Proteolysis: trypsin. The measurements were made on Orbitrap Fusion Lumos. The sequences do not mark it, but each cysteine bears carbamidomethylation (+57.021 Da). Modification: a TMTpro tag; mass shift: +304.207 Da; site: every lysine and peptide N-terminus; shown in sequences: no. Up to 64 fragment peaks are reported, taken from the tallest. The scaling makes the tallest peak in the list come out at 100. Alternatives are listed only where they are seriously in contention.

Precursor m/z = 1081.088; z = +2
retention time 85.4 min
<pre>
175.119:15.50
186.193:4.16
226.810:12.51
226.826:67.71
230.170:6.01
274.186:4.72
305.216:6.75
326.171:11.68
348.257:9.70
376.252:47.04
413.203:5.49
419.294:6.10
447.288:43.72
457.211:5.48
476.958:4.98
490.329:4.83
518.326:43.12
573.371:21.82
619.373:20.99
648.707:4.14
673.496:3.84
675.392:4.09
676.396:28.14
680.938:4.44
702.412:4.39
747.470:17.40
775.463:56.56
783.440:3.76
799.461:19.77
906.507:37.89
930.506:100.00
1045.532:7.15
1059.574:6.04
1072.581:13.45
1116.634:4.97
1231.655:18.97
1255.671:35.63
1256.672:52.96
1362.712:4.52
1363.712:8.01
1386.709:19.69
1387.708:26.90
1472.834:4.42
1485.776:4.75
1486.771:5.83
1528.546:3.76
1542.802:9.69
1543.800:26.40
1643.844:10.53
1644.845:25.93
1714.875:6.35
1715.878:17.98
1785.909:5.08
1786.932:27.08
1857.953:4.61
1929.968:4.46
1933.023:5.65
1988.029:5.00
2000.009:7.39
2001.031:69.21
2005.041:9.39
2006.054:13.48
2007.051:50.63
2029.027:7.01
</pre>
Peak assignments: 930.506 [y8] | 775.463 [b6] | 1256.672 [y11 iso1] | 376.252 [b1] | 447.288 [b2] | 518.326 [b3] | 906.507 [b7] | 1255.671 [y11] | 676.396 [b5] | 1387.708 [y12 iso1] | 573.371 [y5] | 619.373 [b4] | 799.461 [y7] | 1386.709 [y12] | 1231.655 [b10] | 747.470 [a6] | 175.119 [y1] | 1072.581 [prec-NH3++] | 326.171 [PLD internal] | 1643.844 [y15] | 348.257 [a1] | 1542.802 [y14] | 1045.532 [y9] | 305.216 [tag ion] | 1714.875 [y16] | 419.294 [a2] | 1486.771 [y13 iso1] | 413.203 [PESV internal] | 457.211 [MPLD internal] | 1785.909 [y17] | 1116.634 [b9] | 490.329 [a3] | 1485.776 [y13] | 274.186 [y2] | 1362.712 [b11] | 702.412 [y6]
Call: AAATGVMPLDMPESVLVR, 99%
Monoisotopic mass: 2160.1607 Da
Backbone bonds with an ion: 14 of 17
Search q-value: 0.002
Observed mass: 2160.161 Da
Cleavage: one end was not made by the enzyme